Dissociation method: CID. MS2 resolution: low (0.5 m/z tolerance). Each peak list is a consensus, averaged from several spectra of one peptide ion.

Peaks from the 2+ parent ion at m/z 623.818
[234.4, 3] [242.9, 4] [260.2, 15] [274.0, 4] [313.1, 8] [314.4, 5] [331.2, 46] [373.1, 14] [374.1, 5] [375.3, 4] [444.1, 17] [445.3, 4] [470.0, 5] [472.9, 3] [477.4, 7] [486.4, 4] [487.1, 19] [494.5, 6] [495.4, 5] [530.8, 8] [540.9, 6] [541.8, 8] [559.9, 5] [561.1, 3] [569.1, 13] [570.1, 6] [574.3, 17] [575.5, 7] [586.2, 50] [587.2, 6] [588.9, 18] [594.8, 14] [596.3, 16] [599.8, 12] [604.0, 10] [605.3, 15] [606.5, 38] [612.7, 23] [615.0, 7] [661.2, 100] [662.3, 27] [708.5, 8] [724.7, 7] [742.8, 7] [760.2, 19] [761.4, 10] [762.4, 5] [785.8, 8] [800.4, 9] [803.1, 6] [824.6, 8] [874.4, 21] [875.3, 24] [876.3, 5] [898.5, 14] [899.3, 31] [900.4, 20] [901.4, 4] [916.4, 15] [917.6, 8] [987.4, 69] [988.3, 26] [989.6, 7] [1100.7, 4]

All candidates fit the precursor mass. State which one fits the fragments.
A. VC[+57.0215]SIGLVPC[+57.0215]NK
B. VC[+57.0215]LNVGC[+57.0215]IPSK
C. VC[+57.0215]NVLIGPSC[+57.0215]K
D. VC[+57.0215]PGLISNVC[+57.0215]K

(B)
Matching the b and y ions to the spectrum gives 6 for A, 17 for B, 10 for C and 6 for D.

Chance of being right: 99%
Assignments:
mz,ion
661.2,y6
987.4,y9
586.2,b5
331.2,y3 or y6^2
899.3,b8-17
662.3,y6 iso1
988.3,y9 iso1
874.4,y8
900.4,b8-17 iso1
487.1,b4
760.2,y7
444.1,y4
574.3,y10^2
916.4,b8
373.1,b3
569.1,b5-17
917.6,b8 iso1
313.1,y3-18
570.1,b5-17 iso1
470.0,b4-17
445.3,y4 iso1